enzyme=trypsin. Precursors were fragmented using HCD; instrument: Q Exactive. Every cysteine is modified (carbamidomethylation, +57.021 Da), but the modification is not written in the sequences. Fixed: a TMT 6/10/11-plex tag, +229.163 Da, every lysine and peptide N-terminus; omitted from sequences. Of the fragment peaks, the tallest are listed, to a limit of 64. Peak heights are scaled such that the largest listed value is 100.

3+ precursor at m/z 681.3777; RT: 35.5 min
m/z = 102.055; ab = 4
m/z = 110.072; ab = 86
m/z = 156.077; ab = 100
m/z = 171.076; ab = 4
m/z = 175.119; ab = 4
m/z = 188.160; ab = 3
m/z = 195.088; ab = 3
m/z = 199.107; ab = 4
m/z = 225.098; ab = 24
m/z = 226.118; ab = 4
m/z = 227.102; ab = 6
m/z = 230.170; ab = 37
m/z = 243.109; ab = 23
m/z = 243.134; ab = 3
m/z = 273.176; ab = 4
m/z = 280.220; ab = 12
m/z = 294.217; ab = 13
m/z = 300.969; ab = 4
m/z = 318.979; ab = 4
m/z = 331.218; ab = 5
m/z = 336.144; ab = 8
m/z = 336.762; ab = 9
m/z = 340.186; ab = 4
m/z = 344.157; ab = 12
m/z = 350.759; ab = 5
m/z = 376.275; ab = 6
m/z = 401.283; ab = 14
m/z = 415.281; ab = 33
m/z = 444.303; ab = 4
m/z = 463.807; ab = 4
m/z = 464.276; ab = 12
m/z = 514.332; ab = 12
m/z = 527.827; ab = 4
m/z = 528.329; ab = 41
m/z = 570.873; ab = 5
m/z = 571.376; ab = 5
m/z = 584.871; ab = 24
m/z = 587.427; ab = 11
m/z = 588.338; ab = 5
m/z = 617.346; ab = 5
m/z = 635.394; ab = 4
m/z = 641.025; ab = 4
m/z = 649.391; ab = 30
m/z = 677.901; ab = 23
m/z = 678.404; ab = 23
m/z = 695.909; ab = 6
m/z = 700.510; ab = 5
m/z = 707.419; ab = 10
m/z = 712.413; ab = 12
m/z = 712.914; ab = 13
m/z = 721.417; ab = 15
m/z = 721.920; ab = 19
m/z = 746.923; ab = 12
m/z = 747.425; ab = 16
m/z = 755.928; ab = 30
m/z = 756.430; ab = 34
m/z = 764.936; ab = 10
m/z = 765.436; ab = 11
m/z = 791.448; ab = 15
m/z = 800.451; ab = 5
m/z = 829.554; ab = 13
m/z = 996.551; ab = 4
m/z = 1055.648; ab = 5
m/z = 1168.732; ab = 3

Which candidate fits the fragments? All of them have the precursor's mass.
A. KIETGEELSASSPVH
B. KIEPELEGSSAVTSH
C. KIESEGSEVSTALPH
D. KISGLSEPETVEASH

KIEPELEGSSAVTSH, listed as B. Ion types: b and y; matched: 7 for A, 19 for B, 7 for C and 6 for D.

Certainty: 99%
Peak labels: 102.055 imm(E), 110.072 imm(H), 156.077 y1, 199.107 int. EP-28, 225.098 y2-18, 227.102 int. EP, 230.170 tag ion, 243.109 y2, 243.134 int. IE, 294.217 b1^2+, 340.186 int. IEP, 344.157 y3, 350.759 b2^2+, 415.281 b3^2+, 463.807 b4^2+, 528.329 b5^2+, 584.871 b6^2+, 587.427 b1, 649.391 b7^2+, 677.901 b8^2+, 678.404 b8^2+ M+1, 700.510 b2, 712.413 b9-18^2+, 712.914 b9-18^2+ M+1, 721.417 b9^2+, 721.920 b9^2+ M+1, 755.928 b10-18^2+, 756.430 b10-18^2+ M+1, 764.936 b10^2+, 765.436 b10^2+ M+1, 791.448 b11-18^2+, 800.451 b11^2+, 829.554 b3, 1055.648 b5, 1168.732 b6